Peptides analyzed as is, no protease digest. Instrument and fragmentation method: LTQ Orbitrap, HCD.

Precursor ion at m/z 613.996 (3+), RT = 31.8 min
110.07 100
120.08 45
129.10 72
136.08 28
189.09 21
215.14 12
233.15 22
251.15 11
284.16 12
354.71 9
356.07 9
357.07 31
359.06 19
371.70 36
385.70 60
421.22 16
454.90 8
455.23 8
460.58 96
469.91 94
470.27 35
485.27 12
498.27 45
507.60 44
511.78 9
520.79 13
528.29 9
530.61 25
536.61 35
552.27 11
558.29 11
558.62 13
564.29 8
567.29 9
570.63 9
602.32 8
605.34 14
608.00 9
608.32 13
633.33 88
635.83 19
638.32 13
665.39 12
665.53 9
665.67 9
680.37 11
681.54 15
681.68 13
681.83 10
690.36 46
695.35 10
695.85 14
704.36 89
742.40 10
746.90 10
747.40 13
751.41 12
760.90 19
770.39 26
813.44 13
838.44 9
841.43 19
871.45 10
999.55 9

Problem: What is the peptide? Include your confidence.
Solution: RLAEYHAKATEHLSTL
Confidence: very high, 99%

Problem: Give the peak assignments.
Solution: y2+ 233.15 | y8+ 871.45 | y9+ 999.55 | b4+ 470.27 | b5+ 633.33 | b6+ 770.39 | b6++ 385.70 | b7+ 841.43 | b7++ 421.22 | b8++ 485.27 | b9++ 520.79 | b11++ 635.83 | b12++ 704.36 | b13++ 760.90 | y2-H2O+ 215.14 | b9-H2O++ 511.78 | b12-H2O++ 695.35 | a5+ 605.34 | a6+ 742.40 | a7+ 813.44 | precursor-NH3+++ 608.32 | internal ST 189.09 | internal HL 251.15 | immonium H 110.07 | immonium Y 136.08 | b12-H2O++ 13C 695.85